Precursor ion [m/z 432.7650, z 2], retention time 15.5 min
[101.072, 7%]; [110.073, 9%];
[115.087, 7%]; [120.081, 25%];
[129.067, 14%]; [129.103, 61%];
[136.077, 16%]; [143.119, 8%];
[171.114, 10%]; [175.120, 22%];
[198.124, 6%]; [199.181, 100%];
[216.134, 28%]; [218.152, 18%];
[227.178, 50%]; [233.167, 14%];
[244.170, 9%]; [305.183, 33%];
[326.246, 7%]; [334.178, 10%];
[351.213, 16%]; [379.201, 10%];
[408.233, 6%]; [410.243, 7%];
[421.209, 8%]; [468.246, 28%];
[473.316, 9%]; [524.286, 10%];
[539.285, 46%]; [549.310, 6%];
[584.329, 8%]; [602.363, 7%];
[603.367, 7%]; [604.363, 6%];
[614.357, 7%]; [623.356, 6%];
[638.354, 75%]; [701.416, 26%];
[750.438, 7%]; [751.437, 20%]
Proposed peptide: ILVAYSKA
Match probability: 99%
Modified residues: none | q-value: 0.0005 | Neutral mass: 863.515 Da | Stretches of unproven order: K7-A8
What each peak is: a2 at 199.18 | y6 at 638.35 | b2 at 227.18 | y5 at 539.29 | y3 at 305.18 | y4 at 468.25 | SK internal at 216.13 | y7 at 751.44 | y2 at 218.15 | imm. Y at 136.08 | VA internal at 171.11 | VAY internal at 334.18 | YSK internal at 379.20 | VA-28 internal at 143.12 | VAYS internal at 421.21 | b3 at 326.25 | SK-18 internal at 198.12

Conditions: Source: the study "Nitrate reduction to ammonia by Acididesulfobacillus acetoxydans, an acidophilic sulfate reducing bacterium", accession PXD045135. Biological source: Acididesulfobacillus acetoxydans. Conditions of this sample: strain: DSM 29876; material: cells; medium: anoxic basal medium with glycerol and yeast extract; time: mid-exponential phase; treatment: sulfate as electron acceptor (20 mM sulfate). The proteins underwent trypsin digestion. Spectra were acquired by HCD fragmentation; the instrument was Orbitrap Exploris 480.